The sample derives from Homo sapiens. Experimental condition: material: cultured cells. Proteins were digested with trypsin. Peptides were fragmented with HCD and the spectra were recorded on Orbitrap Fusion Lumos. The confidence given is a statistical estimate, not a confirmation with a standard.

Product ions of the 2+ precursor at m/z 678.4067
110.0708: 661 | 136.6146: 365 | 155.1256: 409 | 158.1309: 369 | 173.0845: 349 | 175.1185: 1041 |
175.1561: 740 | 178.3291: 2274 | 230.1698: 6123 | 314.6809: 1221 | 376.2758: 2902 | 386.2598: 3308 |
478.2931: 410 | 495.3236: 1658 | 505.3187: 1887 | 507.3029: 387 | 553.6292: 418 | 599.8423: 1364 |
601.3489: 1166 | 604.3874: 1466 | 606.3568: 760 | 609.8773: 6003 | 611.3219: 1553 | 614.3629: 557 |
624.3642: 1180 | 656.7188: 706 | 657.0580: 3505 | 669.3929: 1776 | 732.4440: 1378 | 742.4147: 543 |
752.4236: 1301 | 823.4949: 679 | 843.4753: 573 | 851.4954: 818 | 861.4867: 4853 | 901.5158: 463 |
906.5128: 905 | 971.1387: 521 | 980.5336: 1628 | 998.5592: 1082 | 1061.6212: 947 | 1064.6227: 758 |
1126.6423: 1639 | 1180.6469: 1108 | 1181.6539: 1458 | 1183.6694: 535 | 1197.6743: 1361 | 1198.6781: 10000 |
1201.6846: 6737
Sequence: HK[TMT6plex]EQVEK[TMT6plex] (0.99)
Modifications: a TMT 6/10/11-plex tag on K2 and a TMT 6/10/11-plex tag on K7
Molecular formula: C54[13C]8H104N14[15N]2O17
Monoisotopic mass: 1354.7974 Da
Bond coverage: 6 of 6
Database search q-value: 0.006
From protein: ELKS/Rab6-interacting/CAST family member 1 (ERC1, Q8IUD2)
Residues: 798-804
Protein's organism: Homo sapiens
Peak labels:
imm(H)	110.0708
cleaved tag	230.1698
y1	376.2758
b2-NH3	478.2931
b2	495.3236
y2	505.3187
y3	604.3874
b3-H2O	606.3568
y6^2	609.8773
b3	624.3642
precursor-H2O^2	669.3929
y4	732.4440
b4	752.4236
a5	823.4949
y5-H2O	843.4753
b5	851.4954
y5	861.4867
b6	980.5336